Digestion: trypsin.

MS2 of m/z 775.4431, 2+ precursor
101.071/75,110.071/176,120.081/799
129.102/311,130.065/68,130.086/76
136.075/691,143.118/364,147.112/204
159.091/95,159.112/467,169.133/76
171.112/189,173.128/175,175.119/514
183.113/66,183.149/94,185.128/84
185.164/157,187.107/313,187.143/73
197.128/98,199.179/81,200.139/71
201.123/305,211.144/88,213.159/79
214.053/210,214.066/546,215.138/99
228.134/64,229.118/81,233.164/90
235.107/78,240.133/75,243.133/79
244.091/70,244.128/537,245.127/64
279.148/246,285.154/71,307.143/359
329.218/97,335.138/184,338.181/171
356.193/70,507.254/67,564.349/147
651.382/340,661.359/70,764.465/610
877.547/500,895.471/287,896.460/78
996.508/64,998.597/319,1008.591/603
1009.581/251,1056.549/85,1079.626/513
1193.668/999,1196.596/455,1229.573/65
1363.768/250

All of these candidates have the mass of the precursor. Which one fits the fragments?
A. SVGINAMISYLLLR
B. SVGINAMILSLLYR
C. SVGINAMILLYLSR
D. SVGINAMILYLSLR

Candidate B: SVGINAMILSLLYR. Tally of matched b and y ions: 9 for A, 12 for B, 10 for C and 10 for D.

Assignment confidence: almost certain, 99%
Peak annotations: 175.119 = y1, 338.181 = y2, 564.349 = y4, 651.382 = y5, 764.465 = y6, 877.547 = y7, 1008.591 = y8, 1079.626 = y9, 1193.668 = y10, 1363.768 = y12, 187.107 = b2, 244.128 = b3, 159.112 = a2, 143.118 = int(GI-CO), 171.112 = int(GI), 173.128 = int(LS-CO), 183.113 = int(LS-H2O), 200.139 = int(IN-CO), 201.123 = int(LS), 228.134 = int(IN), 285.154 = int(GIN), 356.193 = int(GINA), 136.075 = Y immonium